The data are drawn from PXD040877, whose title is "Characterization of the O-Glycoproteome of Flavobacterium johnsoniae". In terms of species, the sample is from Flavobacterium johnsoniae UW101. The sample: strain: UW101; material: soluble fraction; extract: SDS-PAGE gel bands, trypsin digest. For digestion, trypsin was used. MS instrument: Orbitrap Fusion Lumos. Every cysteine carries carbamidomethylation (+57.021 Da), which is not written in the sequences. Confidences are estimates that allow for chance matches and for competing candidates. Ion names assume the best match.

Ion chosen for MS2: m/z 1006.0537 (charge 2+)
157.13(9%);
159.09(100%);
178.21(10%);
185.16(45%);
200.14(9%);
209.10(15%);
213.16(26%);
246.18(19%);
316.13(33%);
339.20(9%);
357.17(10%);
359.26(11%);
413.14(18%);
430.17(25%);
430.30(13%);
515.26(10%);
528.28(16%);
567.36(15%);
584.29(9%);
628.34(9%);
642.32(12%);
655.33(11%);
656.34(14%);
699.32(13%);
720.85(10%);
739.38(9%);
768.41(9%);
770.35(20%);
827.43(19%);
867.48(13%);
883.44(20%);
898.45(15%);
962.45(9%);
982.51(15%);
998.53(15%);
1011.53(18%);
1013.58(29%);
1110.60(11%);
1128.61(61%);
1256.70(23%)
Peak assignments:
m/z 246.18: y2
m/z 359.26: y3
m/z 430.30: y4
m/z 567.36: y5
m/z 1013.58: y9
m/z 1128.61: y10
m/z 1256.70: y11
m/z 213.16: b2
m/z 528.28: b4
m/z 642.32: b5
m/z 998.53: b8
m/z 185.16: a2
m/z 209.10: internal HA
m/z 316.13: internal WE
m/z 357.17: internal ENL
m/z 430.17: internal WEN
m/z 159.09: Imm-W
Proposed sequence: VLWENLKN[Deamidated]GKNFHAIVK [secure, 99%]
Modified residues: deamidation on N8
Molecular formula: C94H147N25O24
Calculated mass: 2010.1051 Da
Error: -6.1 ppm
Explained intensity: 62%
Species: Flavobacterium johnsoniae
Stretches of unproven order: V1-L2, W3-E4, G9-F12, V16-K17